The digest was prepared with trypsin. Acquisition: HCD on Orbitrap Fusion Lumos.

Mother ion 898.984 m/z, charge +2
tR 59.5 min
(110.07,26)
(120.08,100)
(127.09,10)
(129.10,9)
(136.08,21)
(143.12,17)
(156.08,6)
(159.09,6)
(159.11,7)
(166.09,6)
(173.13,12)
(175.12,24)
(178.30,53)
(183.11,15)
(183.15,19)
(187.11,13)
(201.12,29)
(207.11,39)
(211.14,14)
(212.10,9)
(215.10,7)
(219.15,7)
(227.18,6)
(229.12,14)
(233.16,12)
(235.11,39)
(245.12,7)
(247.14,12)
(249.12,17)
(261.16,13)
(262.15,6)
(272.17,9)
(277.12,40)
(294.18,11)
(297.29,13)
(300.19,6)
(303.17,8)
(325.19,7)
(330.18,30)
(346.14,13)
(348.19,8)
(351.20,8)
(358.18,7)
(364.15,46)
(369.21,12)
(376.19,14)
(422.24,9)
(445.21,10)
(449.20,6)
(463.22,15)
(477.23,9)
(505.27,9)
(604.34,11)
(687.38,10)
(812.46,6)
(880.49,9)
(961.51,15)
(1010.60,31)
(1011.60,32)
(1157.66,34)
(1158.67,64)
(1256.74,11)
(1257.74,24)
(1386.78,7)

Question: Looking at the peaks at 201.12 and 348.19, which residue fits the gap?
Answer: Gap 147.07: phenylalanine (F), residue mass 147.07.

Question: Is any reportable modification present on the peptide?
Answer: Yes, specifically oxidation on M10.

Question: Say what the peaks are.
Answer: [(120.08, "Imm-F"), (173.13, "a2"), (175.12, "y1"), (183.11, "b2-H2O"), (201.12, "b2"), (245.12, "y2-NH3"), (262.15, "y2"), (330.18, "b3-H2O"), (346.14, "int(SFE-H2O)"), (348.19, "b3"), (358.18, "int(PIM(+15.99))"), (364.15, "int(SFE)"), (376.19, "int(FEV)"), (463.22, "int(SFEV)"), (477.23, "b4"), (604.34, "y5"), (687.38, "y6-CH4SO"), (961.51, "y8"), (1010.60, "y9-CH4SO"), (1011.60, "y9-CH4SO 13C"), (1157.66, "y10-CH4SO"), (1256.74, "y11-CH4SO")]

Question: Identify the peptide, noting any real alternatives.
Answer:
* ISFEVFLPIM(+15.99)QTISR [firm, 99%]

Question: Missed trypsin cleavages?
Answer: No, none.

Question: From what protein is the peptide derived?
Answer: EF-hand domain-containing protein (O3P69_003673, A0AAW0UJF5), residues 148 to 162 (not unique: other genes encoding it, 1).

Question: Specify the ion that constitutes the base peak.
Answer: The signal at m/z 120.08 is annotated Imm-F: the immonium ion of phenylalanine.

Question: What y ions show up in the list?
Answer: y1, y2, y5 and y8.